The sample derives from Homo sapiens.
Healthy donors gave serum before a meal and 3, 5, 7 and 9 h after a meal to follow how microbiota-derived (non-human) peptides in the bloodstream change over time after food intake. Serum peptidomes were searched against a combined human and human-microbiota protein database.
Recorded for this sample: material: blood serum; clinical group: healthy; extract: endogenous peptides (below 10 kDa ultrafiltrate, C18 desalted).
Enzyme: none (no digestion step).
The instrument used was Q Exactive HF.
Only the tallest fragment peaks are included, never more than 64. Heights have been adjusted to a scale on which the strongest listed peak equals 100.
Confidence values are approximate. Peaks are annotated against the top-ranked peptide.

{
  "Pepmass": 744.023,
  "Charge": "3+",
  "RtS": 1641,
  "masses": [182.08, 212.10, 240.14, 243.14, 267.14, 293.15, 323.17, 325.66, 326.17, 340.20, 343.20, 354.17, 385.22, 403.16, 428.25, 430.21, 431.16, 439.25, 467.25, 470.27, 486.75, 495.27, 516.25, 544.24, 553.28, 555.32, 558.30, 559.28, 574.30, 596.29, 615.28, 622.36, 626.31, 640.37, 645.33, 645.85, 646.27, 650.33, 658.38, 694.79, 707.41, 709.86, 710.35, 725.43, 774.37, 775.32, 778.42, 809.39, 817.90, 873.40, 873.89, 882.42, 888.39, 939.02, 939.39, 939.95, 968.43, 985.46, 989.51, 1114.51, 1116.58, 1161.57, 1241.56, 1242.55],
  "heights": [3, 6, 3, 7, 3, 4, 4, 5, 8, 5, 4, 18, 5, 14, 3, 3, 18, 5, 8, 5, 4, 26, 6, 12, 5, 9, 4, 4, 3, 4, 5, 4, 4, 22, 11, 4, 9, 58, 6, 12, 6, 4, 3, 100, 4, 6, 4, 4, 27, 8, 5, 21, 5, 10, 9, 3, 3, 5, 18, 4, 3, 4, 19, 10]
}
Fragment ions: 212.10 [int. PN], 243.14 [int. EI], 325.66 [y6^2], 326.17 [a3], 340.20 [int. PNK], 354.17 [b3], 439.25 [a4], 467.25 [b4], 486.75 [y9-NH3^2], 495.27 [y9^2], 553.28 [y5], 596.29 [b5], 626.31 [y17^3], 645.33 [y12^2], 650.33 [y6], 709.86 [y13^2], 774.37 [y14^2], 778.42 [y7], 809.39 [y15-NH3^2], 817.90 [y15^2], 873.40 [y16-H2O^2], 873.89 [y16-NH3^2], 882.42 [y16^2], 989.51 [y9], 1161.57 [y11], 1241.56 [b11]
Call: [Gln->pyro-Glu]-QEILESEEKGDPNKPSGFRS, 99%
Mods: cyclisation to pyroglutamate on the N-terminus; Molecular formula: C95H148N26O36; Calculated mass: 2229.0550 Da; Matched intensity: 47%; Cleavages seen: 11 of 19; Protein: PDZ and LIM domain protein 1 (PDLIM1, O00151); Location: 220-239; Species: Homo sapiens; Residues whose order the peaks leave open: Q1-I3, G10-D11, P12-N13, S16-S20